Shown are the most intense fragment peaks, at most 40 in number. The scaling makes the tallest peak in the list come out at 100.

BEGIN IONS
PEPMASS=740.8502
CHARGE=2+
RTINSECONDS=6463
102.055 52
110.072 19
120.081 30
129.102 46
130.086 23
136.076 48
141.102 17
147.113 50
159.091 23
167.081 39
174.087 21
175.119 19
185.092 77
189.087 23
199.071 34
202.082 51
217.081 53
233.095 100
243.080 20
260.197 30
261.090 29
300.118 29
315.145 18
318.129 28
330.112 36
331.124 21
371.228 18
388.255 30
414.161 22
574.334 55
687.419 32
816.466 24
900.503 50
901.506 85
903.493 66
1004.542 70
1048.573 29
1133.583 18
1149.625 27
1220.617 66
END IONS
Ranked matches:
- EMSETSELWQIK, probability 0.99
Modifications: none; Formula: C64H101N15O23S; Precursor mass error: -3.8 ppm; Bonds covered: 10 of 11; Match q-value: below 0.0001; Observed mass: 1479.686 Da
Assignments: a2 = 233.095, y8 = 1004.542, y7 = 903.493, y10 = 1220.617, y4 = 574.334, internal SE = 217.081, a1 = 102.055, y1 = 147.113, y1-H2O = 129.102, b3-H2O = 330.112, internal SE-H2O = 199.071, y5 = 687.419, y3 = 388.255, y2 = 260.197, internal SET-H2O = 300.118, b2 = 261.090, internal SET = 318.129, y6 = 816.466, internal TS = 189.087, y1-NH3 = 130.086, Imm-W = 159.091, b2-H2O = 243.080, y3-NH3 = 371.228, internal WQ = 315.145, y9 = 1133.583

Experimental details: The study covers Homo sapiens and Mus musculus. Protease for the digest: trypsin. Mass spectrometer used: Q Exactive.